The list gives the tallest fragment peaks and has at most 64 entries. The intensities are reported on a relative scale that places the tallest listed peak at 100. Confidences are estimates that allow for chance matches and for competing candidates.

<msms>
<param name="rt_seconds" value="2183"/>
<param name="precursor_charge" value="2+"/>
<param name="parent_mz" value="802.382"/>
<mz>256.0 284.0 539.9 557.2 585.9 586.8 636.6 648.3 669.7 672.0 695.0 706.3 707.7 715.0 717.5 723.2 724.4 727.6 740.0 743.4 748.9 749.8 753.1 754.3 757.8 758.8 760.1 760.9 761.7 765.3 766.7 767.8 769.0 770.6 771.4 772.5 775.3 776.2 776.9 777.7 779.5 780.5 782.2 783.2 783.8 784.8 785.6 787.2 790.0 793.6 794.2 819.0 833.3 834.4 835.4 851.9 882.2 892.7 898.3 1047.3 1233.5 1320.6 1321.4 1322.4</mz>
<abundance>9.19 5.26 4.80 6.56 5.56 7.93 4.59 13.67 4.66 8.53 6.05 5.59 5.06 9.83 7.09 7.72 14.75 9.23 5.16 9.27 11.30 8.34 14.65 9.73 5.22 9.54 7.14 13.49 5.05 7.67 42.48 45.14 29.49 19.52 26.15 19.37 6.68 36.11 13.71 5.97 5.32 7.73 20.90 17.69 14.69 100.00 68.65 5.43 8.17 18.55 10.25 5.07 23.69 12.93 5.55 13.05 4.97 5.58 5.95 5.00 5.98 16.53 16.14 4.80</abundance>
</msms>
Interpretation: [Carbamidomethyl]-LLSGEDVGQDEGATR, 80%; or anything else, 20%
Annotated peaks:
  776.2 y7
  771.4 b7
  833.3 y8
  793.6 prec-H2O++
  1320.6 y13
  1321.4 y13 isotope
  648.3 y6
  834.4 y8 isotope
  256.0 a2
  717.5 y14++
  557.2 b5
  1233.5 y12
  284.0 b2

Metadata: Digestion of the proteins employed trypsin. Fragmented using CID. MS2 resolution: low (0.5 m/z tolerance).